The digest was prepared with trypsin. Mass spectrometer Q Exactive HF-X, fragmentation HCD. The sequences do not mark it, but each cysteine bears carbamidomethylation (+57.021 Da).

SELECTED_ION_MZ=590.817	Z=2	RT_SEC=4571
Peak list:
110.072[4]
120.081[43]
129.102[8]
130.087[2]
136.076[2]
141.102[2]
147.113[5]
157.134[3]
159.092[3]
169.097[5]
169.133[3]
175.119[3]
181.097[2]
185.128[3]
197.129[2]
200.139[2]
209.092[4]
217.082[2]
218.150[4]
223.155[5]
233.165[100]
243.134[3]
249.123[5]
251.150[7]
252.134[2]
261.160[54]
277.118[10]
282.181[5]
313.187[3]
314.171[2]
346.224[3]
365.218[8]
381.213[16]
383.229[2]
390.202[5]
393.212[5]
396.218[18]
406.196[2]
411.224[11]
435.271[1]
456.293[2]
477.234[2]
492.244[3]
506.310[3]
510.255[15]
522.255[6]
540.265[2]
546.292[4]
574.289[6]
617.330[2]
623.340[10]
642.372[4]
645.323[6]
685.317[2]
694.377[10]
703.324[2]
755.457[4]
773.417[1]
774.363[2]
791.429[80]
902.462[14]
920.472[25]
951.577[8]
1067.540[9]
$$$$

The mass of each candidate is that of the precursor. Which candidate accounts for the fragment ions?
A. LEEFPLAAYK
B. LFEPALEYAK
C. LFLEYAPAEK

B: LFEPALEYAK. The b and y ion matches total 4 for A, 12 for B and 4 for C.

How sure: very strong, 99%
Fragment matches:
- a2, 233.165
- y7, 791.429
- b2, 261.160
- imm. F, 120.081
- y8, 920.472
- y7²⁺, 396.218
- y3, 381.213
- y4, 510.255
- y8-H2O, 902.462
- internal-EPAL, 411.224
- y6, 694.377
- y5, 623.340
- internal-FE, 277.118
- y9, 1067.540
- y1-H2O, 129.102
- internal-PALEY, 574.289
- internal-PALEYA, 645.323
- b3, 390.202
- internal-FE-CO, 249.123
- internal-PA, 169.097
- internal-PAL, 282.181
- y1, 147.113
- y2, 218.150
- internal-LE, 243.134
- internal-AL, 185.128
- y4-H2O, 492.244
- internal-AL-CO, 157.134
- y1-NH3, 130.087
- internal-PA-CO, 141.102
- internal-LEY, 406.196
- imm. Y, 136.076
- internal-ALE, 314.171
- internal-ALEY, 477.234
- y2-H2O, 200.139
- y7-H2O, 773.417
Another precursor seems to contribute: HLIAAPSKPVLWIAPR (3+, m/z 590.36): y1 175.119, b2 251.150, b4 435.271, y4 456.293, b5 506.310, y5 642.372, y6 755.457, y8 951.577